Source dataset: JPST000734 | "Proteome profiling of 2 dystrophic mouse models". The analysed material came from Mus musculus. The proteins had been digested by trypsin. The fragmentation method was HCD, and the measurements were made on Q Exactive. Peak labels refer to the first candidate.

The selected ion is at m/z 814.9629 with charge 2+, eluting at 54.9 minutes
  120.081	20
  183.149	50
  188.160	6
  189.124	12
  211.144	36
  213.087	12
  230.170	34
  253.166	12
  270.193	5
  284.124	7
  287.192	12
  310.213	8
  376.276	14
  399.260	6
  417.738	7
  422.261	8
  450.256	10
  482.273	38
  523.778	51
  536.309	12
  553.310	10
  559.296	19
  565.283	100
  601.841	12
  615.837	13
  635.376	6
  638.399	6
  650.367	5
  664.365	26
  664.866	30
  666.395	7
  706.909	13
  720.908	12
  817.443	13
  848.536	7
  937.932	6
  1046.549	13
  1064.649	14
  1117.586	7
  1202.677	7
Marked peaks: 565.283 is b3; 523.778 is b7^2; 183.149 is int(IP-CO); 482.273 is int(DLRP); 211.144 is int(IP); 230.170 is whole tag; 664.866 is b10^2 13C; 664.365 is b10^2; 559.296 is b8^2; 1064.649 is y10; 1046.549 is b7; 817.443 is b5-NH3; 615.837 is b9^2; 720.908 is b11^2; 213.087 is int(PD); 189.124 is y2; 287.192 is b1; 450.256 is b2; 422.261 is a2; 310.213 is int(PIV); 284.124 is int(PDA); 1117.586 is b8; 399.260 is y4; 270.193 is int(LR)
Shortlist:
1. [TMT6plex]-GYDLRPDAIPIVA - high, 99%
Mods: a TMT 6/10/11-plex tag on the N-terminus
Formula: C72[13C]4H122N17[15N]O21
Monoisotopic mass: 1627.9136 Da
Precursor mass error: -1.5 ppm
Matched intensity: 78%
Bonds covered: 8 of 12
Source protein: Nebulin (Neb, A0A571BF58)
Protein positions: 1546-1558
Organism: Mus musculus
Peptide ends: one end was not made by the enzyme
Residues the ladder does not order: L4-D7, V12-A13